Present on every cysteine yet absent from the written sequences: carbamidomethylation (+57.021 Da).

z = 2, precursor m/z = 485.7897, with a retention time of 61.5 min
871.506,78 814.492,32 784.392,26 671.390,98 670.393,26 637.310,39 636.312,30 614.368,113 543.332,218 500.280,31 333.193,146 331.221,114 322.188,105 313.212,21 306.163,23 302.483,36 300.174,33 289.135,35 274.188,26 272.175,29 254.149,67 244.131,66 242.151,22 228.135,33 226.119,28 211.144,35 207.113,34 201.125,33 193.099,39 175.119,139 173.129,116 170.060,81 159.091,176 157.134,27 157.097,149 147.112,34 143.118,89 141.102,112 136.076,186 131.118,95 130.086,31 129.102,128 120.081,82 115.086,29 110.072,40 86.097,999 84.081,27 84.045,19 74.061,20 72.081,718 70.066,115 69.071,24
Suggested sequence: VGSLAPLWK
Posterior probability: 0.99
Close rivals: none found
Elemental formula: C47H75N11O11
Monoisotopic mass: 969.5648 Da
Mass error: +0.1 ppm
Explained intensity: 65%
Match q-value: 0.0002
Order not shown by the fragments: P6-L7
Identified fragments: 70.07 Imm-P, 72.08 Imm-V, 84.08 Imm-K-NH3, 86.10 Imm-L/I, 129.10 a2, 130.09 y1-NH3, 147.11 y1, 157.10 b2, 159.09 Imm-W, 173.13 int. SL-CO, 201.13 int. SL, 211.14 int. PL, 226.12 b3-H2O, 244.13 b3, 272.18 int. LW-CO, 300.17 int. LW, 333.19 y2, 543.33 y4, 614.37 y5, 814.49 y7, 871.51 y8

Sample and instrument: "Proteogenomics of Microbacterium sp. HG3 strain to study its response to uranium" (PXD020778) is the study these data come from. The sample was prepared from Microbacterium sp. Experimental condition: strain: HG3. The proteins underwent trypsin digestion. Source instrument: Q Exactive HF.